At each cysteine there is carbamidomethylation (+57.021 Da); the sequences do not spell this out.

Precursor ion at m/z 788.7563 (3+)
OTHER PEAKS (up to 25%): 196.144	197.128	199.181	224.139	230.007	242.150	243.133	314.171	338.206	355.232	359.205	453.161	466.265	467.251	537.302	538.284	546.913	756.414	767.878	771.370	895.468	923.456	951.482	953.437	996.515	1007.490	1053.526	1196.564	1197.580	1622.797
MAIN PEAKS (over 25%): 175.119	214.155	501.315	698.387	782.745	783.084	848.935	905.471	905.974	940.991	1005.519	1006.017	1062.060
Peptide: QILEAIGEDPNREGLLDTPKR (confidence 90%)
Explained intensity: 83%; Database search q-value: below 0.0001; Protein: GTP cyclohydrolase 1 (folE, A0ABM5LY39); Location: 15-35; Measured neutral mass: 2363.247 Da; Order taken from the database: Q1-I2, G7-D9, P10-D17, T18-K20
Peak identities:
ion	m/z
y1	175.119
a2	214.155
b2-H2O	224.139
b2	242.150
int. LE	243.133
int. LEA	314.171
b3-NH3	338.206
b3	355.232
b4-H2O	466.265
b4-NH3	467.251
y4	501.315
b5-H2O	537.302
b5-NH3	538.284
y12(2+)	698.387
parent-H2O(3+)	782.745
parent-NH3(3+)	783.084
y15(2+)	848.935
y16(2+)	905.471
y16(2+) iso1	905.974
b17-H2O(2+)	923.456
y17(2+)	940.991
b9-H2O	951.482
y18-H2O(2+)	996.515
y18(2+)	1005.519
y18(2+) iso1	1006.017
y19-NH3(2+)	1053.526
y19(2+)	1062.060
y14-NH3	1622.797

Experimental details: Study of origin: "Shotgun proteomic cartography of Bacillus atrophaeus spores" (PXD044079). Sample: Bacillus atrophaeus ATCC 9372. Sample details: strain: ATCC 9372; material: spores; extract: SDS-PAGE single band, trypsin digest. The peptides come from proteins digested with trypsin. MS used: Q Exactive HF.